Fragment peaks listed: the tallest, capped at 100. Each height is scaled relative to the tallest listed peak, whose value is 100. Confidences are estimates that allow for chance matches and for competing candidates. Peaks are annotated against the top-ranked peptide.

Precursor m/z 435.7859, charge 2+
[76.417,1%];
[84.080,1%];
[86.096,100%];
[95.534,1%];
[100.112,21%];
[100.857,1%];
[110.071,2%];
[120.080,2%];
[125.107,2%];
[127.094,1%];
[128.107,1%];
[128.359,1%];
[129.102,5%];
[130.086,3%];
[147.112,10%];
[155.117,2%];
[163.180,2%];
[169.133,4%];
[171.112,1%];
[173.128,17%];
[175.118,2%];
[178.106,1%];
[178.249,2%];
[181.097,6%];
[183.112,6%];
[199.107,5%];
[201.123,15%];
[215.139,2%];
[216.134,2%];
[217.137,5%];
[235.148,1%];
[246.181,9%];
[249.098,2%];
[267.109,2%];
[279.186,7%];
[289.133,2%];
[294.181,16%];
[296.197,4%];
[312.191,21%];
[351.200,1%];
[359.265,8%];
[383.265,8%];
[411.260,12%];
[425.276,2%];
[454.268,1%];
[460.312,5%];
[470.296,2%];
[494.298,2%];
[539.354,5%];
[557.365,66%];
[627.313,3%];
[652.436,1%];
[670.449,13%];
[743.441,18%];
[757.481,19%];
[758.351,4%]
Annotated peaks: 147.11 -> y1 +K, 246.18 -> y2 +V, 359.27 -> y3 +L, 460.31 -> y4 +T, 557.37 -> y5 +P, 279.19 -> y5(2+), 670.45 -> y6 +I, 757.48 -> y7 +S, 201.12 -> b2 +LS, 411.26 -> b4 +IP, 129.10 -> y1-H2O, 130.09 -> y1-NH3, 539.35 -> y5-H2O, 652.44 -> y6-H2O, 183.11 -> b2-H2O, 296.20 -> b3-H2O, 494.30 -> b5-H2O, 173.13 -> a2, 383.27 -> a4, 171.11 -> internal PT-CO, 181.10 -> internal PT-H2O, 199.11 -> internal PT, 215.14 -> internal TL, 294.18 -> internal IPT-H2O, 312.19 -> internal IPT, 425.28 -> internal IPTL, 84.08 -> immonium K-NH3, 86.10 -> immonium L/I
Proposed peptide: LSIPTLVK (near certain)
Modifications: none; Precursor mass error: -1.6 ppm; Intensity explained: 80%; Backbone bonds with an ion: 7 of 7; Observed mass: 869.557 Da

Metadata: Species: Prevotella intermedia ATCC 25611 = DSM 20706. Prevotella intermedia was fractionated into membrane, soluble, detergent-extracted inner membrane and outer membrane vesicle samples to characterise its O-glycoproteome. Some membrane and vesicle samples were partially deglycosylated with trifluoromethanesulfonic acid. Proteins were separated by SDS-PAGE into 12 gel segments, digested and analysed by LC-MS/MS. Sample conditions: strain: ATCC 25611. Enzyme: trypsin. The instrument in this experiment was Orbitrap Fusion Lumos.